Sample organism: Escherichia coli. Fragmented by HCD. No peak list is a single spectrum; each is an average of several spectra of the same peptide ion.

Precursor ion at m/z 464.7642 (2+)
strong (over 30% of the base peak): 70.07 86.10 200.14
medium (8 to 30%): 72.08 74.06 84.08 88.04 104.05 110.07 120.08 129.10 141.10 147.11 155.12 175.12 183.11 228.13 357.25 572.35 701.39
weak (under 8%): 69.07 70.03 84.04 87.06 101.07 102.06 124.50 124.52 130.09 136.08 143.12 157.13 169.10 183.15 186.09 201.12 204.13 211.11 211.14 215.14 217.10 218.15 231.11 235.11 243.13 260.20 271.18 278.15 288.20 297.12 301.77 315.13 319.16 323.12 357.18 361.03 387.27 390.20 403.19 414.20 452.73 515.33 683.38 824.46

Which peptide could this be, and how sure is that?
NIEGQVIR, probability 0.99

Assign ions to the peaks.
m/z 72.08: imm. V
m/z 84.04: imm. E-H2O
m/z 86.10: imm. L/I
m/z 87.06: a1
m/z 101.07: imm. Q
m/z 102.06: imm. E
m/z 175.12: y1
m/z 186.09: internal GQ
m/z 200.14: a2
m/z 211.11: b2-NH3
m/z 215.14: internal IE-CO
m/z 228.13: b2
m/z 243.13: internal IE
m/z 271.18: y2-NH3
m/z 288.20: y2
m/z 297.12: internal EGQ-H2O
m/z 315.13: internal EGQ
m/z 357.18: b3
m/z 387.27: y3
m/z 414.20: b4
m/z 515.33: y4
m/z 572.35: y5
m/z 683.38: y6-H2O
m/z 701.39: y6